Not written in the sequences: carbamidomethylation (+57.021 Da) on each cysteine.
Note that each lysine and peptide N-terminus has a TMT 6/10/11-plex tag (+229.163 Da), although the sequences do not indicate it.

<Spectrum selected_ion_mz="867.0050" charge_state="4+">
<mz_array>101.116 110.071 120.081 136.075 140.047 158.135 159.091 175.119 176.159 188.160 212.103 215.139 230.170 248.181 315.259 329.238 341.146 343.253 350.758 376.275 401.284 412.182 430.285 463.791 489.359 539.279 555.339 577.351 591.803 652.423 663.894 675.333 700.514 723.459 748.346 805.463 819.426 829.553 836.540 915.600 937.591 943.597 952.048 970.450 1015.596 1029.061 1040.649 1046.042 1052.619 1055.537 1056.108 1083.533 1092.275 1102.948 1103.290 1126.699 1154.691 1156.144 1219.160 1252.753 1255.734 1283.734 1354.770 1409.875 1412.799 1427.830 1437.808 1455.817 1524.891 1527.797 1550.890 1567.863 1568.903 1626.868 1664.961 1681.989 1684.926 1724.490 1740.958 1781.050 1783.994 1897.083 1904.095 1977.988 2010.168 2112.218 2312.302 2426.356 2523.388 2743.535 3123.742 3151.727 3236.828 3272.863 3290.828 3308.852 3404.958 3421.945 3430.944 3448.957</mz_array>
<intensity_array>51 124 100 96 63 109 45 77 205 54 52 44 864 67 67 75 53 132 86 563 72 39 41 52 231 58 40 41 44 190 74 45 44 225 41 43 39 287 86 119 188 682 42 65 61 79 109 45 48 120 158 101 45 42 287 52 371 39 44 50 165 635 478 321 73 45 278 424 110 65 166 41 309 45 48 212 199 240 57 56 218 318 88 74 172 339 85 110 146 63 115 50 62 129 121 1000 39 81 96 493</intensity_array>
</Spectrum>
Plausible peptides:
1) IKENPNEATLLVCDKDTLAYLK - confident, 99%
Formula: C144[13C]16H266N32[15N]4O45S; Calculated mass: 3463.9772 Da; Precursor mass error: +4.0 ppm; Share of listed intensity explained: 60%; Source protein: PDZ domain-containing protein (NEMVEDRAFT_v1g29735, A7S1S4); Location: 63-84; Protein's organism: Nematostella vectensis; Observed mass: 3463.991 Da; Order taken from the database: none
Peak annotations: 136.075: imm(Y) | 212.103: int(NP) | 215.139: int(TL) | 230.170: tag ion | 315.259: a1 | 341.146: int(ENP) | 343.253: b1 | 350.758: b2++ | 376.275: y1 | 412.182: int(PNEA) | 463.791: b4-NH3++ | 489.359: y2 | 652.423: y3 | 700.514: b2 | 723.459: y4 | 748.346: int(CDKD) | 829.553: b3 | 836.540: y5 | 915.600: a4 | 937.591: y6 | 943.597: b4 | 1040.649: b5 | 1052.619: y7 | 1056.108: y14++ | 1126.699: a6 | 1154.691: b6 | 1156.144: y16++ | 1255.734: a7 | 1283.734: b7 | 1354.770: b8 | 1409.875: y8 | 1427.830: a9 | 1437.808: b9-H2O | 1455.817: b9 | 1524.891: y9 | 1550.890: b10-H2O | 1568.903: b10 | 1664.961: b11-NH3 | 1681.989: b11 | 1684.926: y10 | 1781.050: b12 | 1783.994: y11 | 1897.083: y12 | 2010.168: y13

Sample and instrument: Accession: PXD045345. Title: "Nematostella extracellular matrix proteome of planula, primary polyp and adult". The sample is from Nematostella vectensis. The sample: material: decellularized mesoglea (extracellular matrix). Proteins were cut into peptides with trypsin. Measurements were performed with Q Exactive as the instrument.